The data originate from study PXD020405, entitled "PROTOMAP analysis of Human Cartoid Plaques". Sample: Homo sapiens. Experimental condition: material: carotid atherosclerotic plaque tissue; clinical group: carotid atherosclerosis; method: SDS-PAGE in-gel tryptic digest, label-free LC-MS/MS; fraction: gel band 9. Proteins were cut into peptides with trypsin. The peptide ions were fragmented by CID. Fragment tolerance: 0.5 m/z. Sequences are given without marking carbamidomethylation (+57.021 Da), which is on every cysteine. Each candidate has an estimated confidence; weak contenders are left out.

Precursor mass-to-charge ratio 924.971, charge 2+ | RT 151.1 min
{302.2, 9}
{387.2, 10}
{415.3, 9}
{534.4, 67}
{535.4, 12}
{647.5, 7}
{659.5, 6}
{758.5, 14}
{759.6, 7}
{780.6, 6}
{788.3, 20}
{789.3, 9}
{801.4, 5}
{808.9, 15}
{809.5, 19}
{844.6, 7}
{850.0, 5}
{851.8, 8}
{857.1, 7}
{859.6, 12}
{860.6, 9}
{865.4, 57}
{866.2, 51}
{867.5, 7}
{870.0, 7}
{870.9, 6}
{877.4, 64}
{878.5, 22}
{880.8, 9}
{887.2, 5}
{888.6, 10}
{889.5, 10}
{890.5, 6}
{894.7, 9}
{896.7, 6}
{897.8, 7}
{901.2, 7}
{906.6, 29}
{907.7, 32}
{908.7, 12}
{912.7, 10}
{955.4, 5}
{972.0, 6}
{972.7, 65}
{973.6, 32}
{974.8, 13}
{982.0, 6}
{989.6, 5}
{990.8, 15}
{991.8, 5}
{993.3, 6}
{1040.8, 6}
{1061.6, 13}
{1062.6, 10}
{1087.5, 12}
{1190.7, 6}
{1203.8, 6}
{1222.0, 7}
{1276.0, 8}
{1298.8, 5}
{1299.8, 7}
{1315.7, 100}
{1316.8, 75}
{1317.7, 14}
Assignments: y5 (534.4) | y6 +I (647.5) | y8 +DD (877.4) | y9 +I (990.8) | y10 +A (1061.6) | y11 +E (1190.7) | b6 (659.5) | b7 +E (788.3) | b8 +A (859.6) | b9 +I (972.7) | b10 +D (1087.5) | b12 +DI (1315.7) | b12-NH3 (1298.8) | y5 13C (535.4) | b7 13C (789.3) | y8 13C (878.5) | b9 13C (973.6) | y9 13C (991.8) | y10 13C (1062.6) | b12 13C (1316.8)
Top hit: QFLQAAEAIDDIPFGIT, strong
Formula: C85H129N19O27; Monoisotopic mass: 1847.9305 Da; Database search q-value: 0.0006